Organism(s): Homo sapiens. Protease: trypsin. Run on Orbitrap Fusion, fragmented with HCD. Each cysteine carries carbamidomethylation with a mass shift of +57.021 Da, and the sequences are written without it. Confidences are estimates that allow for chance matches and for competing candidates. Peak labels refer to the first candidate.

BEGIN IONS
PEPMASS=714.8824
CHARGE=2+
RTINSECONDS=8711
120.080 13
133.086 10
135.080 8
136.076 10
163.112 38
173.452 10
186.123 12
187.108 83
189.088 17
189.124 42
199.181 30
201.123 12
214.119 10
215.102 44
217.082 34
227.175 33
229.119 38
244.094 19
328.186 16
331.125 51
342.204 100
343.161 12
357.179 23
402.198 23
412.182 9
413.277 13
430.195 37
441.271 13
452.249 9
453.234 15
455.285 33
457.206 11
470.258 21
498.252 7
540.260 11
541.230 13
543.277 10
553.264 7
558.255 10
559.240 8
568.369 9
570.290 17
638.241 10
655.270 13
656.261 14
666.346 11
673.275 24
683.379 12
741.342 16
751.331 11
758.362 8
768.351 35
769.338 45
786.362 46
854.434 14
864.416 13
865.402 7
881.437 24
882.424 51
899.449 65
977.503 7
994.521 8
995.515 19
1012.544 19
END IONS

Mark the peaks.
y2 +VA (189.124), b2 +SE (217.082), b3 +N (331.125), b4 +V (430.195), b5 +Q (558.255), b6 +D (673.275), b7 +L (786.362), b8 +L (899.449), b9 +L (1012.544), b4-H2O (412.182), b5-NH3 (541.230), b6-H2O (655.270), b6-NH3 (656.261), b7-H2O (768.351), b7-NH3 (769.338), b8-H2O (881.437), b8-NH3 (882.424), b9-H2O (994.521), b9-NH3 (995.515), a2 (189.088), a4 (402.198), int. NV-CO (186.123), int. DV-CO (187.108), int. LL-CO (199.181), int. DL-CO (201.123), int. NV (214.119), int. DV (215.102), int. LL (227.175), int. DL (229.119), int. EN (244.094), int. LDV (328.186), int. DLL (342.204), int. ENV (343.161), int. QDL (357.179), int. LLDV (441.271), int. DLLL (455.285), int. NVQD (457.206), int. QDLL (470.258)

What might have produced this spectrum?
SENVQDLLLLDVA
How sure: 0.99
Could also be: nothing close

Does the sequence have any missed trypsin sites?
Missed cleavages: none.

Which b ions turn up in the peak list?
b2, b3, b4, b5, b6, b7, b8 and b9.